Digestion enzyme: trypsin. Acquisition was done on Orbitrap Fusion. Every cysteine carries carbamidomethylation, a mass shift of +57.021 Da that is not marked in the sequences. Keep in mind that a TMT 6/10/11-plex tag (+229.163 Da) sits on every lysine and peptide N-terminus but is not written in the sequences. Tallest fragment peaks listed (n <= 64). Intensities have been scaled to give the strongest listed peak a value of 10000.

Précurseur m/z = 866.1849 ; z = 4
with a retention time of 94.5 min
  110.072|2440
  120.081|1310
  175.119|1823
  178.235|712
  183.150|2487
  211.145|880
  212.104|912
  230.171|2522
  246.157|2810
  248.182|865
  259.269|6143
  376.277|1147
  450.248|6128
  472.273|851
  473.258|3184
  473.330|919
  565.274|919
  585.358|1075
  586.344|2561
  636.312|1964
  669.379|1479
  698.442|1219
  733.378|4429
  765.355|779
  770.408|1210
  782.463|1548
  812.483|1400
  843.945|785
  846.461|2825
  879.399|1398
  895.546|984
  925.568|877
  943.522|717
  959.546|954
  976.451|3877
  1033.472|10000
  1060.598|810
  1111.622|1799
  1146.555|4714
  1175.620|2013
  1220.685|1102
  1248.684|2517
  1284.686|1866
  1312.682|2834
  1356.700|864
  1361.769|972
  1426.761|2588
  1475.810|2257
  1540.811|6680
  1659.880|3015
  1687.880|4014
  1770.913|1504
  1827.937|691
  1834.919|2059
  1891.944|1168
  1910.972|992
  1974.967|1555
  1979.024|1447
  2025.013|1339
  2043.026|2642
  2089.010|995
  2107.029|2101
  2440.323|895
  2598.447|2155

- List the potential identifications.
  AGDLM(+15.99)IITDHINFM(+15.99)GTNPLIGPNEADFGAR [high, 99%]

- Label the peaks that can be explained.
  110.072 [immonium H]; 120.081 [immonium F]; 175.119 [y1]; 183.150 [int. PL-CO]; 211.145 [int. PL]; 212.104 [int. NP]; 230.171 [whole tag]; 246.157 [y2]; 450.248 [y4]; 473.258 [b3]; 565.274 [y5]; 586.344 [b4]; 636.312 [y6]; 669.379 [b5-CH4SO]; 733.378 [b5]; 765.355 [y7]; 770.408 [b12++]; 782.463 [b6-CH4SO]; 843.945 [b13++]; 846.461 [b6]; 879.399 [y8]; 895.546 [b7-CH4SO]; 959.546 [b7]; 976.451 [y9]; 1033.472 [y10]; 1060.598 [b8]; 1111.622 [b9-CH4SO]; 1146.555 [y11]; 1175.620 [b9]; 1248.684 [b10-CH4SO]; 1284.686 [a10]; 1312.682 [b10]; 1356.700 [y13]; 1361.769 [b11-CH4SO]; 1475.810 [b12-CH4SO]; 1974.967 [b16-NH3]; 2089.010 [b17-NH3]

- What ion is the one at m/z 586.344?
  The peak at m/z 586.344 is the ion b4, which here means the first 4 residues (AGDL), charge 1+.

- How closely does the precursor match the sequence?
  Taking 866.1812 as the calculated m/z, the error equals +4.2 ppm.

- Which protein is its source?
  Purine nucleoside phosphorylase 1 (punA, P46354), residues 121 to 150.

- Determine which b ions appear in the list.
  b3, b4, b5, b6, b7, b8, b9, b10, b12 and b13.